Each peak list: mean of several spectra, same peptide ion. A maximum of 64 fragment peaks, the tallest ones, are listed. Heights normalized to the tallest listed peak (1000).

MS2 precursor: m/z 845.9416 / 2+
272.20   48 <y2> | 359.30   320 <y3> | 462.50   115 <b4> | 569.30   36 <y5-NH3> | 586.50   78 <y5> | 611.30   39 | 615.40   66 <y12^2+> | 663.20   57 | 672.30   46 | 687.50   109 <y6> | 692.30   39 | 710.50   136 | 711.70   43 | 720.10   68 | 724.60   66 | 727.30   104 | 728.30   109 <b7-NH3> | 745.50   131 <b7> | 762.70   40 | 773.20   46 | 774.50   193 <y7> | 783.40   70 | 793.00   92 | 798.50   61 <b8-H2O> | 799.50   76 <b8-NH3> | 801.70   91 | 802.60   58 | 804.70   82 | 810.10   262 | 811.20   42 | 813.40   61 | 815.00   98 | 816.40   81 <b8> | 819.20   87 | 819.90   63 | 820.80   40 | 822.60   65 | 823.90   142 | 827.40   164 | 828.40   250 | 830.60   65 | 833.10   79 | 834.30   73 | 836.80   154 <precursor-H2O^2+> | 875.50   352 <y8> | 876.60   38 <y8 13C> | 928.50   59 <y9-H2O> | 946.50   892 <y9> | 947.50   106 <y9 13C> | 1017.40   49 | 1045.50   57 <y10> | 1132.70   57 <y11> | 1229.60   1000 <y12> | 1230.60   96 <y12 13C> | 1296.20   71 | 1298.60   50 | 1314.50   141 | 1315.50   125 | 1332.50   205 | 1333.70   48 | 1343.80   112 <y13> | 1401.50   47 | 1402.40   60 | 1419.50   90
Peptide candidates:
* FSLNPSVATSTNISPR: 0.99
Elemental formula: C73H119N21O25
Theoretical neutral mass: 1689.8686 Da
Source protein: Protein sts5 (sts5, O74454)
Protein positions: 147-162

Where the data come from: This sample is of Schizosaccharomyces pombe origin. Fragmentation used: CID. MS2 resolution: low (0.5 m/z tolerance).